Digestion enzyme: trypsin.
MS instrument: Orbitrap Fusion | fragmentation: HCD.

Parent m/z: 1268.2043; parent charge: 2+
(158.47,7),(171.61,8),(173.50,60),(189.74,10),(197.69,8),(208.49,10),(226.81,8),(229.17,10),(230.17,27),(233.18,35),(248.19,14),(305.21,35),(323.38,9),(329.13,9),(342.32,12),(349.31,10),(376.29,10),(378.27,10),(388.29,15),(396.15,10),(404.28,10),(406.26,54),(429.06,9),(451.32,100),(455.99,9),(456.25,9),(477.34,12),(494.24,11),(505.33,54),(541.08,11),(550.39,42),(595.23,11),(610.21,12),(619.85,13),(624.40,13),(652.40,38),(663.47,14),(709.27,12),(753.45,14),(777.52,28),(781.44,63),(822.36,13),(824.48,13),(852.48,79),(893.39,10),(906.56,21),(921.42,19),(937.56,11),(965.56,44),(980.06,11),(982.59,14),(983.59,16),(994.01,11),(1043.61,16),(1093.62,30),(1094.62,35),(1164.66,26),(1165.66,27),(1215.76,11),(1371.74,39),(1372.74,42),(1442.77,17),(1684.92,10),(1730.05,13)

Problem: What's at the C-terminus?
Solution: That is lysine (K).

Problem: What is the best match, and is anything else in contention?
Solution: [+304.2071]-TVFEALQAPAC[+57.0215]HENLVK[+304.2071] (90%)

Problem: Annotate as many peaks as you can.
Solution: y1 = 451.32; y2 = 550.39; y3 = 663.47; y4 = 777.52; y5 = 906.56; y6 = 1043.61; y9 = 1371.74; y10 = 1442.77; b1 = 406.26; b2 = 505.33; b3 = 652.40; b4 = 781.44; b5 = 852.48; b6 = 965.56; b7 = 1093.62; b8 = 1164.66; a1 = 378.27; a2 = 477.34; a3 = 624.40; a4 = 753.45; a5 = 824.48; a6 = 937.56; int PAC[+57.0215] = 329.13; int HENL = 494.24; int PAC[+57.0215]HE = 595.23; int PAC[+57.0215]HEN = 709.27; whole tag = 305.21; b7 M+1 = 1094.62; b8 M+1 = 1165.66; y9 M+1 = 1372.74